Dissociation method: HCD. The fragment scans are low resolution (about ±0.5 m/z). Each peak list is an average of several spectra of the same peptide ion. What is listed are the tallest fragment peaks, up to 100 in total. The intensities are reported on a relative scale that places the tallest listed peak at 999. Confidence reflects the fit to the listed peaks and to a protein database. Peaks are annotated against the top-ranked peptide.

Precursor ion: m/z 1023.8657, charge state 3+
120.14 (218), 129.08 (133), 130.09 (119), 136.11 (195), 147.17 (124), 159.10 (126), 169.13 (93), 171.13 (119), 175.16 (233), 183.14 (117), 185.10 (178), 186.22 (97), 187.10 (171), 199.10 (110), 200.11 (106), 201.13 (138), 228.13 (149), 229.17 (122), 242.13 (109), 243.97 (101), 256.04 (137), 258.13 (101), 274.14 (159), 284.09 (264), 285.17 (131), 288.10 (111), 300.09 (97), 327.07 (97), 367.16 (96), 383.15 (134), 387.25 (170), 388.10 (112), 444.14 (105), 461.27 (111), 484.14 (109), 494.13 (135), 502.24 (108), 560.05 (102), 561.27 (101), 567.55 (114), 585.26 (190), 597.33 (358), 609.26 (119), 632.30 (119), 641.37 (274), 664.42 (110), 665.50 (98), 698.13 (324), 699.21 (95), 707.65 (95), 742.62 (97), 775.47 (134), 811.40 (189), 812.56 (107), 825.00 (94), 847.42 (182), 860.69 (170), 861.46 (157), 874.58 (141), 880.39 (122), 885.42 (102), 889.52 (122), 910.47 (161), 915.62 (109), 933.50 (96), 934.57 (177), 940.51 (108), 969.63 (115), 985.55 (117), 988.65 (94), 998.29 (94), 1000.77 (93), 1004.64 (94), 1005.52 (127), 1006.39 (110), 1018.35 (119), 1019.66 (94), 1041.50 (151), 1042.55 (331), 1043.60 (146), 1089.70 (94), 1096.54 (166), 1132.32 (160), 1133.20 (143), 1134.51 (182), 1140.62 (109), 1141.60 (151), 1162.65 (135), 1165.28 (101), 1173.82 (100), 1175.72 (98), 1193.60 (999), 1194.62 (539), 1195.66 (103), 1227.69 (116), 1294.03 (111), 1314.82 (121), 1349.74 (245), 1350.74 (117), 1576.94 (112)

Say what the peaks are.
ion	m/z
y1	175.16
y5	585.26
y7	811.40
y8	910.47
y9	1096.54
y10	1193.60
y12	1349.74
y14	1576.94
b5	461.27
b9	847.42
b11	1005.52
b12	1134.51
b13(2+)	641.37
b14(2+)	698.13
b18(2+)	889.52
b5-17	444.14
y10(2+) or y16(3+)	597.33
immonium F	120.14
immonium W	159.10
y7 M+1	812.56
y10 M+1	1194.62
y12 M+1	1350.74

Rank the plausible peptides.
KGGAFTGEVSAEM(ox)LVNLGVPWVILGHSER - very high

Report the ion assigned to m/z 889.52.
The ion b18(2+) gives the peak at m/z 889.52; it corresponds to the first 18 residues (KGGAFTGEVSAEMLVNLG), charge 2+.

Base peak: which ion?
The identity of the m/z 1193.60 peak is y10: the last 10 residues (PWVILGHSER), charge 1+.

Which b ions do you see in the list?
b5, b9, b11, b12, b13, b14 and b18.